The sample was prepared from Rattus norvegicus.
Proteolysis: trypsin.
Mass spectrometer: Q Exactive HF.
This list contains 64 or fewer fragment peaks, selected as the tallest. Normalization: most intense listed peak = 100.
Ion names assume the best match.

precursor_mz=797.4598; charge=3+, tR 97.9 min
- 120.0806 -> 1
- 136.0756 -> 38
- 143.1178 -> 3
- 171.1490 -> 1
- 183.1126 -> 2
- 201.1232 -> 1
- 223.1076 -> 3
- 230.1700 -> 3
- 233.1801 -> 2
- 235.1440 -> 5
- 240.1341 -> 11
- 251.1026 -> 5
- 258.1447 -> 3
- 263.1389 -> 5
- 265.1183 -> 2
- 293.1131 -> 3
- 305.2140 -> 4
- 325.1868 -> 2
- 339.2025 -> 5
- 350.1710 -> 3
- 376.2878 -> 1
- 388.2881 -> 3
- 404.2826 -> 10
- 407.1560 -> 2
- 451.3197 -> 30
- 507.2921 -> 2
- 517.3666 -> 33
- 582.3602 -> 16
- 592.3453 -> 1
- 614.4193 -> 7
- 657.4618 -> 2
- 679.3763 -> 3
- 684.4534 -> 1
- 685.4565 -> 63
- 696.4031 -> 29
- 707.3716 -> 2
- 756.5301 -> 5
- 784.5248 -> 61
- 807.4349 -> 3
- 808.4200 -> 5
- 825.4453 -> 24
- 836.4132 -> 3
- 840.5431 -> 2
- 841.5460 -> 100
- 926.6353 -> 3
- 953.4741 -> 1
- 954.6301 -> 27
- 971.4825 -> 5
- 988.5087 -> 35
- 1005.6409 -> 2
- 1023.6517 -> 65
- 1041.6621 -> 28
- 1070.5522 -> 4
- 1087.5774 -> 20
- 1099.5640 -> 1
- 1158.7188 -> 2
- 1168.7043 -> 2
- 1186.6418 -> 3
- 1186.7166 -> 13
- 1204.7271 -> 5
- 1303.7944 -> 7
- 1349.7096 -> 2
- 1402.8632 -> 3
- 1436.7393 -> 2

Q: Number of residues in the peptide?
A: It contains 16 residues.

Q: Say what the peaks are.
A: 451.32 = y1 +K(tmtpro); 582.36 = y2 +M; 696.40 = y3 +N; 825.45 = y4 +E; 988.51 = y5 +Y; 1087.58 = y6 +V; 1186.64 = y7 +V; 1349.71 = y8 +Y; 1436.74 = y9 +S; 404.28 = b1 +(tmtpro)-V; 517.37 = b2 +L; 614.42 = b3 +P; 685.46 = b4 +A; 784.52 = b5 +V; 841.55 = b6 +G; 954.63 = b7 +I; 1041.66 = b8 +S; 1204.73 = b9 +Y; 1303.79 = b10 +V; 1402.86 = b11 +V; 679.38 = y3-NH3; 807.43 = y4-H2O; 808.42 = y4-NH3; 971.48 = y5-NH3; 1070.55 = y6-NH3; 1023.65 = b8-H2O; 1186.72 = b9-H2O; 376.29 = a1; 657.46 = a4; 756.53 = a5; 926.64 = a7; 183.11 = internal-IS-H2O; 201.12 = internal-IS; 223.11 = internal-SY-CO; 235.14 = internal-YV-CO; 240.13 = internal-GIS-H2O; 251.10 = internal-SY; 258.14 = internal-GIS; 263.14 = internal-YV; 265.12 = internal-YE-CO; 293.11 = internal-YE; 325.19 = internal-PAVG; 350.17 = internal-SYV; 407.16 = internal-YEN; 136.08 = imm. Y; 305.21 = intact tag

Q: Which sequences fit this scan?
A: (tmtpro)-VLPAVGISYVVYENMK(tmtpro) [99%]

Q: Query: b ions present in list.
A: b1, b2, b3, b4, b5, b6, b7, b8, b9, b10 and b11.